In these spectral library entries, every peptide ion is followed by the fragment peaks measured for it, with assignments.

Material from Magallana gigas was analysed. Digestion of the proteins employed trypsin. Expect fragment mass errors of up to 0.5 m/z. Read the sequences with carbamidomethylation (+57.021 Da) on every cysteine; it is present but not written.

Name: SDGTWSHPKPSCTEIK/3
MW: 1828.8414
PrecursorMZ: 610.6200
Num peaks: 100
203.04 73 b2
226.16 34
227.16 42
260.21 106 y2
297.27 42
315.16 30
325.21 37
343.34 74
355.13 164
356.11 41
417.89 142 y7²⁺
419.19 47
450.33 40
466.19 37
486.79 45
489.54 40
490.27 30 y4
491.05 32
496.00 110
497.99 31
500.59 39
501.38 32
503.37 50
509.49 42
511.26 29
529.10 70
530.41 306 y9²⁺
531.42 53
537.52 255
542.68 92
543.49 635 y14³⁺
547.12 34
548.37 36
551.53 51
558.33 33
559.23 35
560.40 68
569.20 36
570.30 42
575.72 114
578.34 223
579.06 49
581.67 68
582.51 44
583.50 30
584.28 84
587.97 64
589.13 33
592.39 312
593.47 150
598.07 66
598.88 696 y10²⁺
599.87 104
601.05 442
601.95 879
602.82 49
636.37 36
642.54 338 y11²⁺
643.35 50
650.28 79 y5
650.93 31
662.33 85
672.20 42
682.38 32
684.80 41
694.31 75
701.72 37
735.55 733 y12²⁺
736.40 174
743.29 39
753.18 67
768.01 30
771.33 76 b7
775.43 89
776.71 160
777.55 92
786.06 522 y13²⁺ or b14²⁺
786.99 109
801.46 34
805.63 134 y14-H2O²⁺
806.57 50
814.64 999 y14²⁺
815.43 269
833.62 62
834.47 210 y7
835.48 85 y7 13C
841.62 34
842.56 79
845.52 37
846.49 32
872.15 105 y15²⁺
876.57 31
895.37 61
978.40 62
990.46 156
991.48 119
996.48 32 b9
1072.69 30
1073.52 35
1074.46 44
Match confidence: secure